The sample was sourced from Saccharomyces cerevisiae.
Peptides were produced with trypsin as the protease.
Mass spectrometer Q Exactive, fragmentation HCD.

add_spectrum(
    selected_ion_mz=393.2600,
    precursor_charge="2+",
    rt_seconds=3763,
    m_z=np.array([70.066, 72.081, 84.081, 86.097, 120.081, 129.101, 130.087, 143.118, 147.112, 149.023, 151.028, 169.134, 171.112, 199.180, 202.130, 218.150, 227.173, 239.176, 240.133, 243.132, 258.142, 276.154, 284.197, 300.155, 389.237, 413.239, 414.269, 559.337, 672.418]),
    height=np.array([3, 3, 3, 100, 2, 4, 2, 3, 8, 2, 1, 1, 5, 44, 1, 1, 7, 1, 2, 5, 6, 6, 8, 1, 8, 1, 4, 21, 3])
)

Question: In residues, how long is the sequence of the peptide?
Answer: 7 residues in total.

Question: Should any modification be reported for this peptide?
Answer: None.

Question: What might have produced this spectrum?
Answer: LIGILEK
Match confidence: 99%
Next best: none

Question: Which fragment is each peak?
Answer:
y1 147.112
y2 276.154
y3 389.237
y5 559.337
y6 672.418
b2 227.173
b3 284.197
y1-H2O 129.101
y1-NH3 130.087
y2-H2O 258.142
a2 199.180
internal IG-CO 143.118
internal IG 171.112
internal LE 243.132
internal GILE 413.239
imm(K-NH3) 84.081
imm(L/I) 86.097

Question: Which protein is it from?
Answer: Superkiller protein 3 (SKI3, P17883), residues 1162 to 1168.

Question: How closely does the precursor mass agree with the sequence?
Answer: Calc. m/z 393.2602, error -0.5 ppm.

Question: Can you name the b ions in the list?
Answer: b2 and b3.

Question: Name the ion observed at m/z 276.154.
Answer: Peak m/z 276.154 -> y2: the last 2 residues (EK), charge 1+.